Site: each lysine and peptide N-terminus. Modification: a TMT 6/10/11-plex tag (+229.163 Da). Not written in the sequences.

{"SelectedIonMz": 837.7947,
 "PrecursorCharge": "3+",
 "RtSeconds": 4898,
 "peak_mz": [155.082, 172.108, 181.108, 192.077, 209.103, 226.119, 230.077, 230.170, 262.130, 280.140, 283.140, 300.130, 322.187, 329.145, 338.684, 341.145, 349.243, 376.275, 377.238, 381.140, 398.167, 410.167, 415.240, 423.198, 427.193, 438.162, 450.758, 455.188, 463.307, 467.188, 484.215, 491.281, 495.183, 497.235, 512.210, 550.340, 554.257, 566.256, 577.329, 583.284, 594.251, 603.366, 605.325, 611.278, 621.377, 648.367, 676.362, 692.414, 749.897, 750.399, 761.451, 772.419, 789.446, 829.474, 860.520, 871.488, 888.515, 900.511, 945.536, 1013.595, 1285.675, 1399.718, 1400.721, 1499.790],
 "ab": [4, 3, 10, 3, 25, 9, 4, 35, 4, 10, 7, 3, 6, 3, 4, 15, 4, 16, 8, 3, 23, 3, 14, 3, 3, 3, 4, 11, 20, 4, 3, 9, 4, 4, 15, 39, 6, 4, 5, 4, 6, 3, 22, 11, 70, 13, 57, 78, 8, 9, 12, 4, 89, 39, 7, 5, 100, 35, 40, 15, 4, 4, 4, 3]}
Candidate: FNNALVGPQDNVIAHAASSK (0.99)
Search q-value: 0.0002; Taxon: Drosophila melanogaster; Order not fixed by the main ion series: P8-D10
Identified fragments:
155.082  internal GP
181.108  internal AH-CO
209.103  internal AH
226.119  internal PQ
230.077  internal DN
230.170  whole tag
280.140  internal AHA
283.140  internal GPQ
300.130  internal NNA
322.187  internal IAH
329.145  internal DNV
341.145  internal PQD
349.243  a1
376.275  y1
377.238  b1
398.167  internal GPQD
415.240  y6++
450.758  y7++
455.188  internal PQDN
463.307  y2
491.281  b2
550.340  y3
554.257  internal PQDNV
577.329  a3
603.366  y4-H2O
605.325  b3
621.377  y4
648.367  a4
676.362  b4
692.414  y5
761.451  a5
772.419  b5-NH3
789.446  b5
829.474  y6
860.520  a6
871.488  b6-NH3
888.515  b6
900.511  y7
945.536  b7
1013.595  y8
1285.675  b10
1399.718  b11
1400.721  b11 iso1

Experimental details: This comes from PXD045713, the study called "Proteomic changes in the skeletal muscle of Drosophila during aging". The sample comes from Drosophila melanogaster. The sample: run type: fraction series; strain: w1118; material: thorax (skeletal muscle), male; mixed conditions: age 1 week and 8 weeks; fraction: 1. Proteins were digested with trypsin. Instrument: Orbitrap Fusion; fragmentation: HCD.